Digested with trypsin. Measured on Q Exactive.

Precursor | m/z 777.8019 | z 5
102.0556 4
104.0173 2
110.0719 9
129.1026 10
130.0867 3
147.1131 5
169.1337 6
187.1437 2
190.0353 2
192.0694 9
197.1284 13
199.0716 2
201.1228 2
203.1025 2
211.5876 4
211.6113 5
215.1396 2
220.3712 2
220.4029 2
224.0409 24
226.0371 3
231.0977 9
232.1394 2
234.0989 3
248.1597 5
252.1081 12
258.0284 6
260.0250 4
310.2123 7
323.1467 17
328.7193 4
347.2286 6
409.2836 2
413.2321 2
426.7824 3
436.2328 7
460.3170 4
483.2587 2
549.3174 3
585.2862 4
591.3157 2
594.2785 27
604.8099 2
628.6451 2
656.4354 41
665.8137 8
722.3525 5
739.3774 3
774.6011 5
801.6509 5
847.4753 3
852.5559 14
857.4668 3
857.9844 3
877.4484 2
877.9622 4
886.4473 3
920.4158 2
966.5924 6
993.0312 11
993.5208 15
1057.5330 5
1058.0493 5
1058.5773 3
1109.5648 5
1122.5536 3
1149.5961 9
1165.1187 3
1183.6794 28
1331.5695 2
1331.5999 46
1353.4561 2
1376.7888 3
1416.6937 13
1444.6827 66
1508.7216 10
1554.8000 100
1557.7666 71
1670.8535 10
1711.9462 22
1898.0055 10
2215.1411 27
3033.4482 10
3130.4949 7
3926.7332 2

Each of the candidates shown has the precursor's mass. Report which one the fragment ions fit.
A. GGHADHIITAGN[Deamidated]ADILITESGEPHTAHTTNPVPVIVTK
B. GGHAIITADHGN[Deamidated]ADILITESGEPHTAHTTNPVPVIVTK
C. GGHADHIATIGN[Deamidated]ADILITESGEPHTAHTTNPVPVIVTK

B, i.e. GGHAIITADHGN[Deamidated]ADILITESGEPHTAHTTNPVPVIVTK.

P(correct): 85%
Peak assignments: 102.06 = Imm-E, 110.07 = Imm-H, 129.10 = y_1-H2O, 130.09 = y_1-NH3, 147.11 = y_1, 169.13 = internal PV-CO, 187.14 = internal IT-CO, 197.13 = internal PV, 201.12 = internal VT, 203.10 = internal TT, 215.14 = internal IT, 231.10 = internal TE, 234.10 = b_3-H2O, 248.16 = y_2, 252.11 = b_3, 310.21 = internal PVI, 323.15 = b_4, 328.72 = y_6²⁺, 347.23 = y_3, 409.28 = internal VPVI, 426.78 = y_8²⁺, 436.23 = b_5, 460.32 = y_4, 549.32 = b_6, 591.32 = b_18³⁺, 656.44 = y_6, 847.48 = y_16-H2O²⁺, 852.56 = y_8, 877.45 = b_18-H2O²⁺, 886.45 = b_18²⁺, 966.59 = y_9, 993.03 = y_19²⁺, 1057.53 = y_20²⁺, 1331.60 = b_14, 1376.79 = y_13, 1416.69 = a_15, 1444.68 = b_15, 1508.72 = b_30-NH3²⁺, 1557.77 = b_16, 1670.85 = b_17, 1711.95 = y_16, 1898.01 = y_18, 2215.14 = y_21, 3033.45 = b_30, 3130.49 = b_31